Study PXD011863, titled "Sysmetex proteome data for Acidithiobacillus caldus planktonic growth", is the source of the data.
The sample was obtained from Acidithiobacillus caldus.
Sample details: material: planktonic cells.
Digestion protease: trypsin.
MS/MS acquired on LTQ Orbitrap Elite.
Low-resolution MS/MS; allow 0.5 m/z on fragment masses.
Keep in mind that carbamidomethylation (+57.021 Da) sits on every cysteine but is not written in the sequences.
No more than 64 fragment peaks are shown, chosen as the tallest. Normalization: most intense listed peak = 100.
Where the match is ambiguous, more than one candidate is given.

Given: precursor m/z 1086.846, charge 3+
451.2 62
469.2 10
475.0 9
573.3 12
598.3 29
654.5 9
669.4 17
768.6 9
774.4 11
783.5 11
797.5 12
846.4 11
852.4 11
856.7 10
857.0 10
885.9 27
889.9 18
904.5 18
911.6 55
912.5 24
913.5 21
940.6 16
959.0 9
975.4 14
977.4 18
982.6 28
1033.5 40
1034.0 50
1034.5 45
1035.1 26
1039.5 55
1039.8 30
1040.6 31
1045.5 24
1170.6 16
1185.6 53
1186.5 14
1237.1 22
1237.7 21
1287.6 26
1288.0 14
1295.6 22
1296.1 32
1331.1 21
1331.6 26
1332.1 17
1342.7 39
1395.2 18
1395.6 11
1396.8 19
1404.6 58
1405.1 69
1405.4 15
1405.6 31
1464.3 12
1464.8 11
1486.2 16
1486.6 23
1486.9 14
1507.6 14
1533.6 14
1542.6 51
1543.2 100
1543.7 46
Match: MAAEEADKPLEPVVYCIGDMGANQAFYIR [firm, 99%]
Calculated mass: 3257.5195 Da; Matched intensity: 44%; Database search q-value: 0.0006; Precursor neutral mass: 3257.516 Da; Order not fixed by the main ion series: M1-K8, P9-E11, P12-V14, Y15-I17, G18-D19
Matched peaks: y(3) at 451.2, y(4) at 598.3, y(5) at 669.4, y(6) at 797.5, y(7) at 911.6, y(8) at 982.6, y(9) at 1039.5, y(10) at 1170.6, y(12) at 1342.7, y(15)^2+ at 889.9, b(8) at 846.4, b(11) at 1185.6, b(17)^2+ at 959.0, b(19)^2+ at 1045.5, b(24)^2+ at 1295.6, b(25)^2+ at 1331.1, b(26)^2+ at 1405.1, b(27)^2+ at 1486.6, b(28)^2+ at 1543.2, b(26)-H2O^2+ at 1395.6, y(7) M+1 at 912.5, b(11) M+1 at 1186.5